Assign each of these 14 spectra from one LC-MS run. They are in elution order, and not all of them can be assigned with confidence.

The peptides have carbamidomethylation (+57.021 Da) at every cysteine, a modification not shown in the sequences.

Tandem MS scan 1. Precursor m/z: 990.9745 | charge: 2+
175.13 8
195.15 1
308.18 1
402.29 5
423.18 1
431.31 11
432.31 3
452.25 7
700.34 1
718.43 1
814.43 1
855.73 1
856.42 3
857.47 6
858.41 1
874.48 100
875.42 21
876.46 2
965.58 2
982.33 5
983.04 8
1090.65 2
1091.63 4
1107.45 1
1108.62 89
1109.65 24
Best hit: SNHGTCANQRPIVDAGQR, probability 0.60
Assignments: 175.13 is y1, 431.31 is y4, 1108.62 is b10-H2O, 432.31 is y4 iso1, 1109.65 is b10-H2O iso1

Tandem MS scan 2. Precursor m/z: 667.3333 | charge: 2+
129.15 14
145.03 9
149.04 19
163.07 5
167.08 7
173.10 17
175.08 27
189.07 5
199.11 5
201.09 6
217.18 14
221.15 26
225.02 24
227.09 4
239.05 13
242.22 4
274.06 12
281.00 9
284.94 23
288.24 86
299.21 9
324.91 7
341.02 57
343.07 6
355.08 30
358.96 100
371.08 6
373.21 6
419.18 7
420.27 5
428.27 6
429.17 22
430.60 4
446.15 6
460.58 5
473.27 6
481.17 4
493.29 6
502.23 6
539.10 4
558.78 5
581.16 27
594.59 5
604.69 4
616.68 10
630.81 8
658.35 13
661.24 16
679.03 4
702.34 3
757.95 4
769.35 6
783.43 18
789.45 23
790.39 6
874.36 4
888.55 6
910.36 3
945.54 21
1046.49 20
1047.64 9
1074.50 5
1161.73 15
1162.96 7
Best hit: TASEGVKEEDIR, probability 0.99
Assignments: 175.08 is y1, 288.24 is y2, 661.24 is y5, 789.45 is y6, 888.55 is y7, 945.54 is y8, 473.27 is y8²⁺, 1074.50 is y9, 1161.73 is y10, 173.10 is b2, 446.15 is b5, 1046.49 is b10, 242.22 is b3-H2O, 371.08 is b4-H2O, 428.27 is b5-H2O, 429.17 is b5-NH3, 145.03 is a2, 658.35 is parent-H2O²⁺, 790.39 is y6 iso1, 1047.64 is b10 iso1

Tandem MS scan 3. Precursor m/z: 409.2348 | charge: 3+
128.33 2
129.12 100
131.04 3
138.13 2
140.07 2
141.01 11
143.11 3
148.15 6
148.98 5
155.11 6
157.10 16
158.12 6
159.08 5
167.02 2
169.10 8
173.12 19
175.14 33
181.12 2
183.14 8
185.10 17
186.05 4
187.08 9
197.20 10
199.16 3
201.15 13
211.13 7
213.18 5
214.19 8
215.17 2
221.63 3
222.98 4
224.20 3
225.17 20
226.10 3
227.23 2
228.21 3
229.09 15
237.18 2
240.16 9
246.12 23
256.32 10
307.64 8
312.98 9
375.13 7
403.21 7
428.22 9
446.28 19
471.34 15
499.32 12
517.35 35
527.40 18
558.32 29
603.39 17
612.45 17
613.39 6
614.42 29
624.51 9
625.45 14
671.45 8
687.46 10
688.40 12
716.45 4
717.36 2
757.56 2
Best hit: KLDAALPAAEAR, probability 0.99
Assignments: 175.14 is y1, 246.12 is y2, 446.28 is y4, 517.35 is y5, 614.42 is y6, 307.64 is y6²⁺, 499.32 is b5, 612.45 is b6, 157.10 is y1-H2O, 228.21 is y2-H2O, 225.17 is b2-NH3, 214.19 is a2, 471.34 is a5, 428.22 is b4 or y4-H2O, 613.39 is b6 iso1

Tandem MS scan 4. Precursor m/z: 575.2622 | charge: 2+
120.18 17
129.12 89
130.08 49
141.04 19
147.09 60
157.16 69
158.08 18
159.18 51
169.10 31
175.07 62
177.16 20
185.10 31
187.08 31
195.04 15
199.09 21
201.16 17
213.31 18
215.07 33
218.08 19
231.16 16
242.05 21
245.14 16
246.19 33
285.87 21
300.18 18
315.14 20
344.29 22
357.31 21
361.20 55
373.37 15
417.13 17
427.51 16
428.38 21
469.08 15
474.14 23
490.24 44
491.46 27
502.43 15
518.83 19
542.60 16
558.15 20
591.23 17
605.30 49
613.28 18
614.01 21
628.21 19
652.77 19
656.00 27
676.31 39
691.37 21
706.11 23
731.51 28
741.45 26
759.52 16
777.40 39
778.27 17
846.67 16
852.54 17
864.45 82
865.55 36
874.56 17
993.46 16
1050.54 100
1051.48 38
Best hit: VGESTADEWR, probability 0.99
Assignments: 175.07 is y1, 361.20 is y2, 490.24 is y3, 605.30 is y4, 676.31 is y5, 777.40 is y6, 864.45 is y7, 993.46 is y8, 1050.54 is y9, 157.16 is b2, 474.14 is b5, 129.12 is a2, 159.18 is immonium W, 778.27 is y6 iso1, 865.55 is y7 iso1, 1051.48 is y9 iso1

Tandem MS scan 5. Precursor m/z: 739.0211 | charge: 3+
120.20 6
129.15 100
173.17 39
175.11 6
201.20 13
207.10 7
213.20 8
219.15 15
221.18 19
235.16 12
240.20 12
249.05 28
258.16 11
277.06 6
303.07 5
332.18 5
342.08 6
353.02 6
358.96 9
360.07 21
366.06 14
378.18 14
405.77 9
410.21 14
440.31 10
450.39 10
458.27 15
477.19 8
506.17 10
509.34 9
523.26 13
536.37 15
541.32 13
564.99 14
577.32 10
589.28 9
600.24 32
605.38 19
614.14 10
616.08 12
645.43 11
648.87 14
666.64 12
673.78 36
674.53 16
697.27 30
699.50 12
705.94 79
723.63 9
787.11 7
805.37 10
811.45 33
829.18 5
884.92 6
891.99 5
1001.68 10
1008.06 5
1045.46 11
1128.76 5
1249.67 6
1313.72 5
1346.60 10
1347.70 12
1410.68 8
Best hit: SIKETFVPPTNHTYPHM(ox)EA, probability 0.99
Assignments: 219.15 is y2, 366.06 is y3, 600.24 is y5, 1313.72 is y11, 1410.68 is y12, 705.94 is y12²⁺, 829.18 is y14²⁺, 1008.06 is y17²⁺, 201.20 is b2, 458.27 is b4, 805.37 is b7, 440.31 is b4-H2O, 541.32 is b5-H2O, 173.17 is a2, 697.27 is y12-H2O²⁺ or y12-NH3²⁺, 120.20 is immonium F

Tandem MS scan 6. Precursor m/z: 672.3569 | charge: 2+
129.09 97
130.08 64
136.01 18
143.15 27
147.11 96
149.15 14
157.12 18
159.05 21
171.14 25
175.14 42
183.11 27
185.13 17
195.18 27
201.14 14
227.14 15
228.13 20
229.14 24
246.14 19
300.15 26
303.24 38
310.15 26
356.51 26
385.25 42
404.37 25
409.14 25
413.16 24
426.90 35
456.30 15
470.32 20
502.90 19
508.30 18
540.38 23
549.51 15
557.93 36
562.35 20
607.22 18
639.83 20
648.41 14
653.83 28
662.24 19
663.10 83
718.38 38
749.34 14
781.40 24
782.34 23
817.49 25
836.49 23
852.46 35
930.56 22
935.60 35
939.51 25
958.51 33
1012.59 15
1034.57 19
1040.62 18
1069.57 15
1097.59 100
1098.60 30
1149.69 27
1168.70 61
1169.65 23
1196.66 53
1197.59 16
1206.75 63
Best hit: HGDVVVVNVSYR, probability 0.99
Assignments: 175.14 is y1, 836.49 is y7, 935.60 is y8, 1034.57 is y9, 1149.69 is y10, 1206.75 is y11, 195.18 is b2, 310.15 is b3, 409.14 is b4, 508.30 is b5, 157.12 is y1-H2O, 663.10 is parent-H2O²⁺, 136.01 is immonium Y

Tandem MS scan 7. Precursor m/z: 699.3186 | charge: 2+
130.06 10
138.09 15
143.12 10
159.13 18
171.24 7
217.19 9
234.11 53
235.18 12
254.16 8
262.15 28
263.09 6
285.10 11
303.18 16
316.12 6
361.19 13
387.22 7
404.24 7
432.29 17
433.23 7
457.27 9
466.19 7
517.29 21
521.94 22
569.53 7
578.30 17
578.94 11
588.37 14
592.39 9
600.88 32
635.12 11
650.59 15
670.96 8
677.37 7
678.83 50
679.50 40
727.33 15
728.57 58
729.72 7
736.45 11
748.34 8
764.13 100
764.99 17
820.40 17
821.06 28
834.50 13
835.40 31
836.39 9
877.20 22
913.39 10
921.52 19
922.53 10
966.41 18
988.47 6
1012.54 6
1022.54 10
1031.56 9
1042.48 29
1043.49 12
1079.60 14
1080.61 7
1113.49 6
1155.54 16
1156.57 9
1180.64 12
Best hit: GLNFMSACGVADR, probability 0.90
Assignments: 361.19 is y3, 517.29 is y5, 677.37 is y6, 748.34 is y7, 835.40 is y8, 966.41 is y9, 1113.49 is y10, 670.96 is y12²⁺, 171.24 is b2, 285.10 is b3, 432.29 is b4, 143.12 is a2, 404.24 is a4, 836.39 is y8 iso1

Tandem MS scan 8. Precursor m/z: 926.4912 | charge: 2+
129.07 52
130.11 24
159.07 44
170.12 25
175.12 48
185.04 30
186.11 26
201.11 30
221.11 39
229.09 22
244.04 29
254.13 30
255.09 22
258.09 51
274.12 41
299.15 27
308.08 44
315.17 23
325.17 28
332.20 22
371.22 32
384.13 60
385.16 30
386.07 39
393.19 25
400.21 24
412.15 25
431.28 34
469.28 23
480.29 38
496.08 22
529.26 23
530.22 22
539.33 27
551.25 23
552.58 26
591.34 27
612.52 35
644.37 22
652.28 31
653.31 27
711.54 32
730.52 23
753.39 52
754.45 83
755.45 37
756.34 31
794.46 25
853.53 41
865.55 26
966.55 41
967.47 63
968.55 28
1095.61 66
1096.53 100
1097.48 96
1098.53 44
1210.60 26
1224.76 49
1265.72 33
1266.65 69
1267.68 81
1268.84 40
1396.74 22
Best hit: WPSSVAPFDVHVVVANK, probability 0.90
Assignments: 332.20 is y3, 431.28 is y4, 865.55 is y8, 1224.76 is y11, 371.22 is b3, 711.54 is b13²⁺, 853.53 is b16²⁺, 129.07 is y1-H2O, 244.04 is y2-NH3, 315.17 is y3-NH3, 539.33 is b5-H2O, 529.26 is a5

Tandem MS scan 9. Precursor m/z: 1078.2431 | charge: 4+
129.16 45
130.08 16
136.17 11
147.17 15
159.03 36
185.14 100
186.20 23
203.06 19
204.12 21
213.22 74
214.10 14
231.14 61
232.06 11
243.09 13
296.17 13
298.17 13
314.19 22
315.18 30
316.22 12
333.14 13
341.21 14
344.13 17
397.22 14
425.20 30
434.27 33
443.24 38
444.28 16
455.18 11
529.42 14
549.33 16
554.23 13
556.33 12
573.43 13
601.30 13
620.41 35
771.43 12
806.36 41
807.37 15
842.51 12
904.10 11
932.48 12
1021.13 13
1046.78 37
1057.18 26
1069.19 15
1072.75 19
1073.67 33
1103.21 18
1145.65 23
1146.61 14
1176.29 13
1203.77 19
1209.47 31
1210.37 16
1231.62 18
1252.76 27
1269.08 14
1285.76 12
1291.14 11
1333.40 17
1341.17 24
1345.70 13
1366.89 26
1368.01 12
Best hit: LVTEIEGAWKPDQYSNQM(ox)GPESHYETTGPEIWADTEGK, probability 0.90
Assignments: 147.17 is y1, 204.12 is y2, 333.14 is y3, 434.27 is y4, 549.33 is y5, 620.41 is y6, 806.36 is y7, 1145.65 is y10, 573.43 is y10²⁺, 1176.29 is y21²⁺, 1209.47 is y32³⁺, 1366.89 is y36³⁺, 213.22 is b2, 314.19 is b3, 443.24 is b4, 556.33 is b5, 129.16 is y1-H2O, 315.18 is y3-H2O, 296.17 is b3-H2O, 425.20 is b4-H2O, 185.14 is a2, 136.17 is immonium Y, 159.03 is immonium W, 807.37 is y7 iso1, 1146.61 is y10 iso1

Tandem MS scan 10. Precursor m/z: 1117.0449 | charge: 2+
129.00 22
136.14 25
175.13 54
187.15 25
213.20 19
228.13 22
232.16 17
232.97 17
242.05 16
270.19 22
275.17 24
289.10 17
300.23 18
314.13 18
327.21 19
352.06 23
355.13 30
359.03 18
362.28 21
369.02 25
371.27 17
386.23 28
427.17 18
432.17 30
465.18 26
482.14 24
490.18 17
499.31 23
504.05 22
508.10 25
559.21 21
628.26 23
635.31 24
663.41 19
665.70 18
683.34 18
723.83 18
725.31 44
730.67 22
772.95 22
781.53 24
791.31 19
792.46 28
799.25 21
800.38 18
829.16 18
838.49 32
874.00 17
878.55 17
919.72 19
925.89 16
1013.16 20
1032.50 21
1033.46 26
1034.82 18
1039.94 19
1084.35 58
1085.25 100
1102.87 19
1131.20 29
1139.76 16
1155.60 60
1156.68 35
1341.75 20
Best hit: FYGSAHAGTWPYGLPELPGGR, probability 0.99
Assignments: 175.13 is y1, 232.16 is y2, 289.10 is y3, 386.23 is y4, 499.31 is y5, 628.26 is y6, 725.31 is y7, 838.49 is y8, 1155.60 is y11, 1341.75 is y12, 663.41 is b6, 791.31 is b8, 427.17 is a4, 635.31 is a6, 136.14 is immonium Y, 1156.68 is y11 iso1

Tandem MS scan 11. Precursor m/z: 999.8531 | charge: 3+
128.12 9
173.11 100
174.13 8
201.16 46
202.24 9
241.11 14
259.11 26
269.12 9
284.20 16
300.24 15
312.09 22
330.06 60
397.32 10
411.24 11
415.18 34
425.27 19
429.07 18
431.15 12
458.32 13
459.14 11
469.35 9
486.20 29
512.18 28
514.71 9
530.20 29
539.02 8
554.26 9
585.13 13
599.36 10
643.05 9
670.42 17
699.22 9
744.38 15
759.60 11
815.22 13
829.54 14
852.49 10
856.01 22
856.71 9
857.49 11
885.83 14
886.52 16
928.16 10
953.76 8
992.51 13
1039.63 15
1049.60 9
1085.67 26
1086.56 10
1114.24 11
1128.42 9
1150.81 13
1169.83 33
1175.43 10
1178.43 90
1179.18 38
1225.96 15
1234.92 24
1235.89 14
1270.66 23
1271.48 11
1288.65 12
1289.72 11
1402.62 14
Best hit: TVEEAIGEADIVITATGNKDIITLDHMK, probability 0.99
Assignments: 415.18 is y3, 744.38 is y6, 857.49 is y7, 829.54 is y15²⁺, 885.83 is y16²⁺, 992.51 is y18²⁺, 1049.60 is y19²⁺, 1270.66 is y24²⁺, 201.16 is b2, 330.06 is b3, 1128.42 is b11, 312.09 is b3-H2O, 173.11 is a2, 431.15 is a4, 512.18 is b5-H2O or y4-H2O, 530.20 is y4 or b5, 1178.43 is y22²⁺ or b23²⁺, 1234.92 is y23²⁺ or b24²⁺

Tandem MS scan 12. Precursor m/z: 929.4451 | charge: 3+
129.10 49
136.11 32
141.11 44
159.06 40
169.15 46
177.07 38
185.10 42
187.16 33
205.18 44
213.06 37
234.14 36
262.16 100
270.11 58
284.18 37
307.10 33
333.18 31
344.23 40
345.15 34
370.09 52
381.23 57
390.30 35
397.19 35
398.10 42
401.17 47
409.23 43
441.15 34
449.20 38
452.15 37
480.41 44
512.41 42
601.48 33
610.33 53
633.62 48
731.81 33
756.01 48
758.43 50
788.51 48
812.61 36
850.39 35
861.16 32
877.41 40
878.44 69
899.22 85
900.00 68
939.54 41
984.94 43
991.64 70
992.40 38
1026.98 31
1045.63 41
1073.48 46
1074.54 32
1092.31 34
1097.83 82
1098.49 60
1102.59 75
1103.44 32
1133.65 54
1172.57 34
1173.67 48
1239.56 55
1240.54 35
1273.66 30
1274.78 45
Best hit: GFGFIAPDGGAPDVFVHYSEISGSGFR, probability 0.90
Assignments: 610.33 is y6, 939.54 is y9, 1102.59 is y10, 1239.56 is y11, 850.39 is y15²⁺, 899.22 is y16²⁺, 991.64 is y19²⁺, 1097.83 is y21²⁺, 205.18 is b2, 262.16 is b3, 409.23 is b4, 187.16 is b2-H2O, 177.07 is a2, 234.14 is a3, 136.11 is immonium Y, 1103.44 is y10 iso1, 1240.54 is y11 iso1

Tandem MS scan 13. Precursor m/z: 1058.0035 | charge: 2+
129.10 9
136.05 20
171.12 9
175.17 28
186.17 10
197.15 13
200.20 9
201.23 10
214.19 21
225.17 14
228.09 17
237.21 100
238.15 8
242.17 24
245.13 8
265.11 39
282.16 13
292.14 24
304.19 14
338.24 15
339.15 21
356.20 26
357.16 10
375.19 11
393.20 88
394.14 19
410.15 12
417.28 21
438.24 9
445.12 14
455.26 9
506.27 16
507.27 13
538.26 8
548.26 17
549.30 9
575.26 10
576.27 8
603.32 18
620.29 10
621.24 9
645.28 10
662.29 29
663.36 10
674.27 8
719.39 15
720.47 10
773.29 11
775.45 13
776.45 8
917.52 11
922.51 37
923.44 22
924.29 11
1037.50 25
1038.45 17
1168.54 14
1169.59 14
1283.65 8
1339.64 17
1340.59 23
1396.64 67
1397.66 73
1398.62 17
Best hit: TYQLNVGGNMDFLNMLER, probability 0.99
Assignments: 175.17 is y1, 304.19 is y2, 417.28 is y3, 548.26 is y4, 662.29 is y5, 775.45 is y6, 922.51 is y7, 1037.50 is y8, 1168.54 is y9, 1339.64 is y11, 1396.64 is y12, 265.11 is b2, 393.20 is b3, 506.27 is b4, 620.29 is b5, 719.39 is b6, 1340.59 is b12, 645.28 is y5-NH3, 375.19 is b3-H2O, 603.32 is b5-NH3, 237.21 is a2, 136.05 is immonium Y, 394.14 is b3 iso1, 663.36 is y5 iso1, 923.44 is y7 iso1, 1038.45 is y8 iso1

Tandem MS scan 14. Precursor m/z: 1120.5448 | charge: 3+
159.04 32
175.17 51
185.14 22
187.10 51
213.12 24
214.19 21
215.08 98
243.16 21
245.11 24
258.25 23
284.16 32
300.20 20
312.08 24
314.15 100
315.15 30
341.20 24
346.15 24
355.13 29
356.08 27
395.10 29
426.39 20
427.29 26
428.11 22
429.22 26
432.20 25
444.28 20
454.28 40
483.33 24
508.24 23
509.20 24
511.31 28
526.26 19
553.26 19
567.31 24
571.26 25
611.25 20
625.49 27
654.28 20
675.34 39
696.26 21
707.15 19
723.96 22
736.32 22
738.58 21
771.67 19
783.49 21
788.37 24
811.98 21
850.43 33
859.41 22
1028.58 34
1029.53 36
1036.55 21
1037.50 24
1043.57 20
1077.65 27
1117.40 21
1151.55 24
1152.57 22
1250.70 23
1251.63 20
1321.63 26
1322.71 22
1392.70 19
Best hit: DVVLESAVTTIM(ox)DFEDSVAAVDADDKVLGYR, probability 0.90
Assignments: 175.17 is y1, 395.10 is y3, 508.24 is y4, 850.43 is y7, 483.33 is y8²⁺, 1036.55 is y9, 1151.55 is y10, 1250.70 is y11, 1321.63 is y12, 1392.70 is y13, 215.08 is b2, 314.15 is b3, 427.29 is b4, 187.10 is a2, 1152.57 is y10 iso1, 1251.63 is y11 iso1, 1322.71 is y12 iso1

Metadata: The specimen is from Mycolicibacterium smegmatis. Sample conditions: material: whole cells; medium: Middlebrook 7H9; time: mid-exponential phase (OD600 0.8); genotype: nagA deletion mutant. Peptides were generated by digestion with trypsin. Data acquired on Orbitrap Fusion. Fragments were measured at unit resolution, so match them within 0.5 m/z.